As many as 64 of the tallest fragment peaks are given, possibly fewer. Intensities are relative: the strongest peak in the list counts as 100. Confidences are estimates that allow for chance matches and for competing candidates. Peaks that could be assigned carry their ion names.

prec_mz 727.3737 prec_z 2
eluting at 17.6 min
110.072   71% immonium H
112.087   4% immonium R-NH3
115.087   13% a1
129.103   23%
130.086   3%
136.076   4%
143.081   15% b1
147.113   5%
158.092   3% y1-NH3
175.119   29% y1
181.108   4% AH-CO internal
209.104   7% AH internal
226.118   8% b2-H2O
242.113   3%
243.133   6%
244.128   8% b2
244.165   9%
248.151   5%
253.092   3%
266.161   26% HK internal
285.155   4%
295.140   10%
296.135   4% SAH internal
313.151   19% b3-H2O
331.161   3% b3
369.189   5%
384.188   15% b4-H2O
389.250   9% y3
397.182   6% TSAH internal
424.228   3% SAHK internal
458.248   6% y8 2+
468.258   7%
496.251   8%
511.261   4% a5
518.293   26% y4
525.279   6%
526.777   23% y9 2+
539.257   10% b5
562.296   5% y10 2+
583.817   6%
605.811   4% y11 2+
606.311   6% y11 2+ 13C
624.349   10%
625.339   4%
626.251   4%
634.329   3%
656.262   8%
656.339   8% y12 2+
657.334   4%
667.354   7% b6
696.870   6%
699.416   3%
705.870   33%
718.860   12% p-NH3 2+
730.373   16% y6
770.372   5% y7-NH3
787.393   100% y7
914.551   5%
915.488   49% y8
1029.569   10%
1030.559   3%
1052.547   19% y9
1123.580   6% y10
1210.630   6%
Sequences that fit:
#1 [+43.0058]-VTSAHKGPDETLR (0.99)
Mods: carbamylation on the N-terminus
Molecular formula: C60H100N20O22
Calculated monoisotopic mass: 1452.7321 Da
Mass error: +0.5 ppm
Bonds covered: 10 of 12
Protein: Bifunctional phosphoribosylaminoimidazole carboxylase/phosphoribosylaminoimidazole succinocarboxamide synthetase (PAICS, P22234)
Location: 299-311
Protein's organism: Homo sapiens
Observed mass: 1452.733 Da
Residues the ladder does not order: P8-D9, T11-L12

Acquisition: Species sampled: Homo sapiens. Sample conditions: material: lung tissue; clinical group: lung squamous cell carcinoma tumor; method: label-free LC-MS/MS, Q Exactive, basic reversed-phase fractionation; fraction: bRPLC fraction 02. For digestion, trypsin was used. Fragmentation: HCD.